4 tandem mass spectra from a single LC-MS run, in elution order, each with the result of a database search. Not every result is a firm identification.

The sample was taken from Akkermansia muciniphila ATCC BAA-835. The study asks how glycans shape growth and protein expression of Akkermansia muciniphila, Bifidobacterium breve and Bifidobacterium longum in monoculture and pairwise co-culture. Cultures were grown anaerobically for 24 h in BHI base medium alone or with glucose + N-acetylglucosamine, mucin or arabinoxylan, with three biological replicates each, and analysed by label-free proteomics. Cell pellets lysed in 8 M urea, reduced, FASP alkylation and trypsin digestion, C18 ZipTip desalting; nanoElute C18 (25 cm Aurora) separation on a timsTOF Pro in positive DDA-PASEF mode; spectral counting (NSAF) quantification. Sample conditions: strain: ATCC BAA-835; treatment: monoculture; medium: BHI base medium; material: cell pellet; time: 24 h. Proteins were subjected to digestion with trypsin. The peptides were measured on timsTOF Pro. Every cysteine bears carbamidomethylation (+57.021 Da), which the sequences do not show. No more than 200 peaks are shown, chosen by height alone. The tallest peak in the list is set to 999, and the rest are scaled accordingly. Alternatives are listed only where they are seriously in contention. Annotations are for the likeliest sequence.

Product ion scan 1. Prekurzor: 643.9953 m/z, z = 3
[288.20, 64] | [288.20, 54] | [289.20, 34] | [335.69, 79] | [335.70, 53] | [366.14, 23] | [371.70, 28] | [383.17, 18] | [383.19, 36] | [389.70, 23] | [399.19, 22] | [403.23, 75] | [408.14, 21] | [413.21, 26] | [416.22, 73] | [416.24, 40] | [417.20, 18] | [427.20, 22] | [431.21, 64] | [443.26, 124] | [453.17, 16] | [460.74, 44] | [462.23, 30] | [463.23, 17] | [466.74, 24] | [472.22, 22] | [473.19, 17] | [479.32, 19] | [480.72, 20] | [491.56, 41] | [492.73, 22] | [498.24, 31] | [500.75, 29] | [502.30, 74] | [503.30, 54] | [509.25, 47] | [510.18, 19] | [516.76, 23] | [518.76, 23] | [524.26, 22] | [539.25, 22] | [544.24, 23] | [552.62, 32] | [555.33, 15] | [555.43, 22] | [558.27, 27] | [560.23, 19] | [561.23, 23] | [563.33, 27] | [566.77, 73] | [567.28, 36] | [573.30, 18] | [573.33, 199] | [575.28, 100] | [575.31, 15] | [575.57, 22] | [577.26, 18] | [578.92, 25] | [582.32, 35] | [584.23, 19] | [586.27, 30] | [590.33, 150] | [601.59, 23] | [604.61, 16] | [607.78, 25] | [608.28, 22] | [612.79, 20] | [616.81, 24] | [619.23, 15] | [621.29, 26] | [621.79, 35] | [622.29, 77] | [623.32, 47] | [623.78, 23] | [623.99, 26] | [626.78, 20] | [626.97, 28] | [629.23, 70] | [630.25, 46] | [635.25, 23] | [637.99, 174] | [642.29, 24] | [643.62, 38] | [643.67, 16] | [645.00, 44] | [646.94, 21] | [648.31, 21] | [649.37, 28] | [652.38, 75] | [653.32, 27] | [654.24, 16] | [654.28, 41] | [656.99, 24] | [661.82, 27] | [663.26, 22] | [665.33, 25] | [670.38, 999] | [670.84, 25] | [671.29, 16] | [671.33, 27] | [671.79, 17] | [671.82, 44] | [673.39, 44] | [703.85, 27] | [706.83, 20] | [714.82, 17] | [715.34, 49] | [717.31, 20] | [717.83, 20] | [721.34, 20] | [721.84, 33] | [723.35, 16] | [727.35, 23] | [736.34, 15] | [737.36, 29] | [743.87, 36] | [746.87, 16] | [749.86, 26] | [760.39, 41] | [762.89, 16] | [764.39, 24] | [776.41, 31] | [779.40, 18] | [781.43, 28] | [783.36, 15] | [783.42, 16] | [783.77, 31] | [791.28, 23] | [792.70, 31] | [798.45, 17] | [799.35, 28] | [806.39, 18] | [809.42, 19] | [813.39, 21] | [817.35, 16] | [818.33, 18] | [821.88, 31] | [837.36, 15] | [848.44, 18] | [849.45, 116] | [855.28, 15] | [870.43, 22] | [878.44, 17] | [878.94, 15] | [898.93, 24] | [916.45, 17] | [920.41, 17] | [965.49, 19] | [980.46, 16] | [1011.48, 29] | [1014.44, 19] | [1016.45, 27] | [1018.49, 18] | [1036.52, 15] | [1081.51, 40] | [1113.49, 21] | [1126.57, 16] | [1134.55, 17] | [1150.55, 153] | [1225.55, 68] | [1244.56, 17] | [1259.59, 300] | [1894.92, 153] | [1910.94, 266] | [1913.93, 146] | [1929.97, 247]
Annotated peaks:
| m/z | ion |
|---|---|
| 288.20 | y2+ |
| 335.70 | y6++ |
| 389.70 | b7++ |
| 403.23 | y3+ |
| 416.22 | b8-H2O++ |
| 443.26 | b4+ |
| 460.74 | b9++ |
| 462.23 | internal SQVF |
| 502.30 | y4+ |
| 509.25 | b10-H2O++ |
| 555.33 | y5-H2O+ |
| 566.77 | b11-NH3++ |
| 567.28 | b11-NH3++ 13C |
| 573.30 | b5-NH3+ |
| 573.33 | y5+ |
| 575.28 | b11++ |
| 590.33 | b5+ |
| 621.79 | b12-H2O++ |
| 622.29 | b12-NH3++ |
| 637.99 | precursor-H2O+++ |
| 652.38 | y6-H2O+ |
| 661.82 | y13-H2O++ |
| 670.38 | y6+ |
| 670.84 | y13++ |
| 760.39 | b7-H2O+ |
| 764.39 | y7-NH3+ |
| 813.39 | b16-NH3++ |
| 821.88 | b16++ |
| 849.45 | b8+ |
| 878.44 | b17++ |
| 878.94 | b17++ 13C |
| 965.49 | precursor++ |
| 1018.49 | b10-NH3+ |
| 1081.51 | y10+ |
| 1134.55 | y11-H2O+ |
Best hit: KSQVFSTAADNQ[-17.0265]PAVDIR
Est. probability: 75%

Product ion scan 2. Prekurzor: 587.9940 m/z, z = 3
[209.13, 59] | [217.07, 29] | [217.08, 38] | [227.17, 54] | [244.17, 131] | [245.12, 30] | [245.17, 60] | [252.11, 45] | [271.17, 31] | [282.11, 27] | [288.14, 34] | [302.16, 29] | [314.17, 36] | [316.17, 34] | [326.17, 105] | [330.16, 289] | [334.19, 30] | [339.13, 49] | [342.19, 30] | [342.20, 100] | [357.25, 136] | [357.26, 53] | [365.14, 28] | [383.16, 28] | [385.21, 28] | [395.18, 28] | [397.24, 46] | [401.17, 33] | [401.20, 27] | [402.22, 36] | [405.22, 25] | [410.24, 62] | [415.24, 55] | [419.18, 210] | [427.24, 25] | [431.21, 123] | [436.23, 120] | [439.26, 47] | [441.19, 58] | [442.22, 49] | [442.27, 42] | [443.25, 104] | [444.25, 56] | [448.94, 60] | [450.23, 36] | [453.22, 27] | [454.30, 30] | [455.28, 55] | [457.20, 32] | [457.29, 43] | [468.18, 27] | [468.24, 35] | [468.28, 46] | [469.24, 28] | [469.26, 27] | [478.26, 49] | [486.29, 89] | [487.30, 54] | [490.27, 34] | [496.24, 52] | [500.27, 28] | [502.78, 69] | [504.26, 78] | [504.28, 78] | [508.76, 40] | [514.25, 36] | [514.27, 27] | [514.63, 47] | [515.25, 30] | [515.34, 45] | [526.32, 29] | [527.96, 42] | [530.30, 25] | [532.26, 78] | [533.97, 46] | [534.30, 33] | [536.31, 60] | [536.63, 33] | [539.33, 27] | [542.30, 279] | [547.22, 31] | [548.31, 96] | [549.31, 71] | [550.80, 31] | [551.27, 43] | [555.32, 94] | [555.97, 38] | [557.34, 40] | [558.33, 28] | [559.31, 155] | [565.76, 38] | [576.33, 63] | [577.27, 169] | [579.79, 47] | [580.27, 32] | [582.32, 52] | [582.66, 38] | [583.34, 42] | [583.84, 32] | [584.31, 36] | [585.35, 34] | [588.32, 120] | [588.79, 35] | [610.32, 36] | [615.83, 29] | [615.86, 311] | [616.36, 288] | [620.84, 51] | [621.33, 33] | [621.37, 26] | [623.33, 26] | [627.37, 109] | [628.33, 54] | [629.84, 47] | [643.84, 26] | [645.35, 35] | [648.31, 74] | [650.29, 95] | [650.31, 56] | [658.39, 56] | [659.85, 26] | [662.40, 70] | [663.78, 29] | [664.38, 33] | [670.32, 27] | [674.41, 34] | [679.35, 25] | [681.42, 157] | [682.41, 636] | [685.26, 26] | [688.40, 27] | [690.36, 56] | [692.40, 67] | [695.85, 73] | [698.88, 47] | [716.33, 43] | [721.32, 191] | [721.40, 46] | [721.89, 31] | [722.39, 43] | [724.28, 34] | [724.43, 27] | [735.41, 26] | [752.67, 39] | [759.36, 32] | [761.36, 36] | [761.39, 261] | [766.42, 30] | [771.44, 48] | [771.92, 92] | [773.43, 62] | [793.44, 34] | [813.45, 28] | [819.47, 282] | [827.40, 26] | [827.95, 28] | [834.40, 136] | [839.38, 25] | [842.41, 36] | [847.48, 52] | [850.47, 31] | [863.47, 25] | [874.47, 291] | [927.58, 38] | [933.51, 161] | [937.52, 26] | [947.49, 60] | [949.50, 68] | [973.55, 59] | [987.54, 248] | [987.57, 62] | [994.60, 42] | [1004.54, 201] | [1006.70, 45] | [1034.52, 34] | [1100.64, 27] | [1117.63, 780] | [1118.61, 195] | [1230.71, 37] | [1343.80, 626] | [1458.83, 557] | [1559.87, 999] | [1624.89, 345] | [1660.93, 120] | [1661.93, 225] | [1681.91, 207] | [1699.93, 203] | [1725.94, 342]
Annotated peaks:
| m/z | ion |
|---|---|
| 217.08 | internal TD |
| 227.17 | internal LI |
| 244.17 | y2+ |
| 252.11 | internal NH |
| 330.16 | internal TDL |
| 334.19 | internal HPV |
| 342.20 | internal DLI |
| 357.25 | y3+ |
| 401.17 | b4-H2O+ |
| 410.24 | y7++ |
| 419.18 | b4+ |
| 431.21 | internal TTDL |
| 436.23 | internal LANH |
| 443.25 | internal TDLI |
| 444.25 | internal TDLI 13C |
| 455.28 | internal DLIL |
| 468.28 | y4-H2O+ |
| 469.26 | y4-NH3+ |
| 486.29 | y4+ |
| 487.30 | y4+ 13C |
| 502.78 | y9++ |
| 504.26 | a5+ |
| 514.25 | b5-H2O+ |
| 532.26 | b5+ |
| 536.31 | internal PVELP |
| 550.80 | y10-NH3++ |
| 559.31 | y10++ |
| 582.32 | precursor-NH3+++ |
| 585.35 | y5+ |
| 615.86 | y11++ |
| 616.36 | y11++ 13C |
| 629.84 | b12-H2O++ |
| 645.35 | b6+ |
| 682.41 | y6+ |
| 721.40 | y13-NH3++ |
| 771.44 | y14-H2O++ |
| 771.92 | y14-NH3++ |
| 819.47 | y7+ |
| 933.51 | y8+ |
| 1004.54 | y9+ |
| 1117.63 | y10+ |
| 1230.71 | y11+ |
| 1343.80 | y12+ |
| 1458.83 | y13+ |
| 1559.87 | y14+ |
| 1660.93 | y15+ |
| 1661.93 | y15+ 13C |
Best hit: TTTDLILANHPVELPK
Est. probability: 99%
Theoretical neutral mass: 1760.9672 Da
Order taken from the database: P15-K16

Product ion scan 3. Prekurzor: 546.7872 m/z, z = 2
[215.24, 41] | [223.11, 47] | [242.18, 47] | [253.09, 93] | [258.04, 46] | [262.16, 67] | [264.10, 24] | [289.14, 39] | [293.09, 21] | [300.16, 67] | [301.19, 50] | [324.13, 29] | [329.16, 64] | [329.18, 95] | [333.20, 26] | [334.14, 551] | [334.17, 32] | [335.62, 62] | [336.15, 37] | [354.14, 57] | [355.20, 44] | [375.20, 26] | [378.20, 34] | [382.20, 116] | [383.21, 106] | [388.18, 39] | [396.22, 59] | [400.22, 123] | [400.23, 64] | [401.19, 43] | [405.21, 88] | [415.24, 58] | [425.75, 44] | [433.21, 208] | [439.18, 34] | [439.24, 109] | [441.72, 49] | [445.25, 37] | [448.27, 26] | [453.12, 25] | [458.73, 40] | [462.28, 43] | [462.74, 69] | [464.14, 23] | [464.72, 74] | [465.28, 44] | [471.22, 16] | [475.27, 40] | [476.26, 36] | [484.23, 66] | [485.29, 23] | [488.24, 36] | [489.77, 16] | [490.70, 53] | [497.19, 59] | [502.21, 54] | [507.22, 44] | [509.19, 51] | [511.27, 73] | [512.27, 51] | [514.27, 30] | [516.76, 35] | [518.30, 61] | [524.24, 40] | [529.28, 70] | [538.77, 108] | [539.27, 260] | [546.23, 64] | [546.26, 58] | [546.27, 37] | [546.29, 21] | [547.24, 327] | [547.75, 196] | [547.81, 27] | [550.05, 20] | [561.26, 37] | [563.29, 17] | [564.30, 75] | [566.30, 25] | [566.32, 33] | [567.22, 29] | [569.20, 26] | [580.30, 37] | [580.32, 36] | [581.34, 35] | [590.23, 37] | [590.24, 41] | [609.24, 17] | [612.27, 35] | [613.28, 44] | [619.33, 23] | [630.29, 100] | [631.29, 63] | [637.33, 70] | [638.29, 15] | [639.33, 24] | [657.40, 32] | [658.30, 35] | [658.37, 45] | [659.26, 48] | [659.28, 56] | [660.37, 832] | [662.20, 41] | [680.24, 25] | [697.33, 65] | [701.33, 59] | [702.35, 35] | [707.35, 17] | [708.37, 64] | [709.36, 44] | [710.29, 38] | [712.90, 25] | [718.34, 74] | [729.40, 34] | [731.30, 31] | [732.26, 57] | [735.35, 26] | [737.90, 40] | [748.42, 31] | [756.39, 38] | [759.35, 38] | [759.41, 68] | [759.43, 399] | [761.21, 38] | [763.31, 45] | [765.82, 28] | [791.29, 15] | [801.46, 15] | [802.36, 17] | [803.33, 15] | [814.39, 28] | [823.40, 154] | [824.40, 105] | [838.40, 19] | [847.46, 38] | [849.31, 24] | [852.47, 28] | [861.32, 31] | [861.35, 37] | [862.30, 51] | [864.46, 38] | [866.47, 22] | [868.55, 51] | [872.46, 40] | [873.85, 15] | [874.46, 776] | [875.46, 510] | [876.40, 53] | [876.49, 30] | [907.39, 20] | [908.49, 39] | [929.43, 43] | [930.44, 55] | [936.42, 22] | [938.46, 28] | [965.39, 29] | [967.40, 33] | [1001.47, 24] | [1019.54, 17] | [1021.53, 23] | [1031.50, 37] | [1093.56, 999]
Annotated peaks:
| m/z | ion |
|---|---|
| 329.18 | y3+ |
| 334.14 | b3+ |
| 400.22 | y4+ |
| 405.21 | a4+ |
| 433.21 | b4+ |
| 511.27 | y9++ |
| 660.37 | y6+ |
| 759.43 | y7+ |
| 874.46 | y8+ |
| 875.46 | y8+ 13C |
| 929.43 | b9-NH3+ |
| 1021.53 | y9+ |
Best hit: AFDVIFAQ[-17.0265]AK
Est. probability: 70%

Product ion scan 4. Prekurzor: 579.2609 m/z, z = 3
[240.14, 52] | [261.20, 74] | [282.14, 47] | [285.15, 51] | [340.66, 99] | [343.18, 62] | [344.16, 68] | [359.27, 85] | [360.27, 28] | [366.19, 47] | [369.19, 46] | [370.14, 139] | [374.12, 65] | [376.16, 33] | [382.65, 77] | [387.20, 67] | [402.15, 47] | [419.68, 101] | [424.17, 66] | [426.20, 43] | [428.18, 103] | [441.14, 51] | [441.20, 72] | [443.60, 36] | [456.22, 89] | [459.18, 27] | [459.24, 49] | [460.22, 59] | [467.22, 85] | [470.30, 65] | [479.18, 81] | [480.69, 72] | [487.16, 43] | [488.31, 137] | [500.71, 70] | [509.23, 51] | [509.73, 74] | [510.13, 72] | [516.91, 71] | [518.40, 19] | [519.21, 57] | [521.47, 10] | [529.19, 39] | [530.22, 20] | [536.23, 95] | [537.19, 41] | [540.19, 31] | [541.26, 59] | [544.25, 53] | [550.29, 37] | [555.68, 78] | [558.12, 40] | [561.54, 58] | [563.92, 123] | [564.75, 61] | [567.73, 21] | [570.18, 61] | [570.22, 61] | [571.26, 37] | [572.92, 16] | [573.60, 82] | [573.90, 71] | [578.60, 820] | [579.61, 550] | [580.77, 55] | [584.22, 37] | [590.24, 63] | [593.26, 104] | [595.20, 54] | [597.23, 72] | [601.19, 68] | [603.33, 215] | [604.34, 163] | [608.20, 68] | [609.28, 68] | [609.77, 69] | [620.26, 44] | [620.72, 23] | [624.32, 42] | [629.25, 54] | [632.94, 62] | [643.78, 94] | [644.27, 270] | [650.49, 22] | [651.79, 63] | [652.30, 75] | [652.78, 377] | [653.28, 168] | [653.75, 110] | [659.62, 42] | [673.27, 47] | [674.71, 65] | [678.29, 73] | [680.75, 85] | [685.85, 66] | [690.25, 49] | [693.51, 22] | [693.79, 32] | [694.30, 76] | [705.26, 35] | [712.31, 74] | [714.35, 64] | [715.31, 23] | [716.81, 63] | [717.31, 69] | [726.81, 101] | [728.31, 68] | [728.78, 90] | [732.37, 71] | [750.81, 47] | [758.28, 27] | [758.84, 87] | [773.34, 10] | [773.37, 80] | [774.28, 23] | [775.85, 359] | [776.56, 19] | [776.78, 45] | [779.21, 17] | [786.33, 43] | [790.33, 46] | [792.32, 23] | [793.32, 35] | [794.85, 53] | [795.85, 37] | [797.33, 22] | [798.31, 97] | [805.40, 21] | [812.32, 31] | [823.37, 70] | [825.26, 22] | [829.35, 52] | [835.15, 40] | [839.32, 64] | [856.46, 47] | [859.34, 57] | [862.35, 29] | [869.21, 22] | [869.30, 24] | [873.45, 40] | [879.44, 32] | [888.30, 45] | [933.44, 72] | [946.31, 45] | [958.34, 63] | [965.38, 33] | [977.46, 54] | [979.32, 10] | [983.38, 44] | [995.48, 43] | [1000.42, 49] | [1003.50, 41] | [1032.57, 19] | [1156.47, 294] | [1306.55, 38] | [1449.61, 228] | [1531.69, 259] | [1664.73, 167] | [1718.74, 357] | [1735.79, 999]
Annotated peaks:
| m/z | ion |
|---|---|
| 470.30 | y4-H2O+ |
| 488.31 | y4+ |
| 603.33 | y5+ |
| 604.34 | y5+ 13C |
| 643.78 | y11-H2O++ |
| 644.27 | y11-NH3++ |
| 652.78 | y11++ |
| 653.28 | y11++ 13C |
| 717.31 | y12-H2O++ |
| 732.37 | y6+ |
| 775.85 | y13++ |
| 839.32 | b8-H2O+ |
| 879.44 | y7+ |
| 1664.73 | y14+ |
Best hit: ANVFSEANFEDEVLK with an aluminium ion in place of three protons (+23.958 Da) (unlocalised)
Est. probability: 90%